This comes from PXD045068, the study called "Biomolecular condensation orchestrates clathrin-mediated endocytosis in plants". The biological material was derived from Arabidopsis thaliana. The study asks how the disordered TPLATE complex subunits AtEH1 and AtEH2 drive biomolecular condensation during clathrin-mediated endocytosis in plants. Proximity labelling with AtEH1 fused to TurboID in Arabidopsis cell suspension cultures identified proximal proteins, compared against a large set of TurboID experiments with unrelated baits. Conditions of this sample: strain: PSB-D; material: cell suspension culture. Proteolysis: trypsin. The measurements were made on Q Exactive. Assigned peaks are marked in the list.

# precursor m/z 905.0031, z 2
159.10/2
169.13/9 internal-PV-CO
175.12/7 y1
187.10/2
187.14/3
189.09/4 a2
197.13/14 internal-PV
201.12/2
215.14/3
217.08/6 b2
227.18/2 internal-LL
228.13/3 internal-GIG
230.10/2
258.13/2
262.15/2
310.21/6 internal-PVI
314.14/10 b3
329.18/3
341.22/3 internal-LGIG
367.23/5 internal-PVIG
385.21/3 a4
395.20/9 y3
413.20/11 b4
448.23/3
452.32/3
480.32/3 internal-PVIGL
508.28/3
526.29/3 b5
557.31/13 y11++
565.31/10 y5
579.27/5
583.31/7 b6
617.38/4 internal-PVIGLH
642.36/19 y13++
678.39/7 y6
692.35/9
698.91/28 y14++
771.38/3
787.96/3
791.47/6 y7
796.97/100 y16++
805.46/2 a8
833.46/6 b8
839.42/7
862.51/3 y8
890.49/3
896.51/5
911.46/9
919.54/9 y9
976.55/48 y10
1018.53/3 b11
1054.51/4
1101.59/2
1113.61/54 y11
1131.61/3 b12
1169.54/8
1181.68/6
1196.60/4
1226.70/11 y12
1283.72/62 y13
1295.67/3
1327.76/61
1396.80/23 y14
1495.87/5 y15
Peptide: SEPVIGLHGGALLGIGYR
Assignment confidence: 99%
PTMs: none | Calculated mass: 1807.9945 Da | Error: -1.6 ppm | Bonds covered: 14 of 17 | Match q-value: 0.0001